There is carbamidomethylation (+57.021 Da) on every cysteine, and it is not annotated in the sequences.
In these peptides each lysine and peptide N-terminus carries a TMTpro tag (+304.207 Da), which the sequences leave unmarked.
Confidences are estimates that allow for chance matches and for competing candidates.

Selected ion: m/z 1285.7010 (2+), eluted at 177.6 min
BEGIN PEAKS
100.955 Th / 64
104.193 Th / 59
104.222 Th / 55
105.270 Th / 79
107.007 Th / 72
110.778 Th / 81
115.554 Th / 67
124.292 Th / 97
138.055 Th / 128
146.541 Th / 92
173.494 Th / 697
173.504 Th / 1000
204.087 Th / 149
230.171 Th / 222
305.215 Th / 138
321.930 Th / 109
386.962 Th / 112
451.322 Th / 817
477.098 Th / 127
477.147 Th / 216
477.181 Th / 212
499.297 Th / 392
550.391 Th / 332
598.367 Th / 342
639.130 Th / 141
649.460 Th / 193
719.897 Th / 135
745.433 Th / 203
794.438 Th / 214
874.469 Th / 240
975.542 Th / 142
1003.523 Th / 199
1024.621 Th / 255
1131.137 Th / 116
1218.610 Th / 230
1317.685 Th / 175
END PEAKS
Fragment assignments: y1 (451.32), y2 (550.39), y3 (649.46), y6 (1024.62), b2 (499.30), b3 (598.37), b4 (745.43), b5 (874.47), b6 (1003.52), b8 (1218.61), b9 (1317.69), cleaved tag (305.22)
Putative peptide: GHVFEESQVAGTPMFVVK (high)
Formula: C105[13C]14H186N24[15N]4O32S; Mass error: +0.6 ppm; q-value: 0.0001; Measured neutral mass: 2569.387 Da

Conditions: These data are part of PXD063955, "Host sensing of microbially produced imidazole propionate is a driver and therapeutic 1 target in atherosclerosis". Material from Mus musculus was analysed. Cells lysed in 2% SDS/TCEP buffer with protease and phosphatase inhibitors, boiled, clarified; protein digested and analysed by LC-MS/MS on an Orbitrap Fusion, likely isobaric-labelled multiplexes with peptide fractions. The proteins underwent trypsin digestion. Precursors were fragmented using HCD; instrument: Orbitrap Fusion.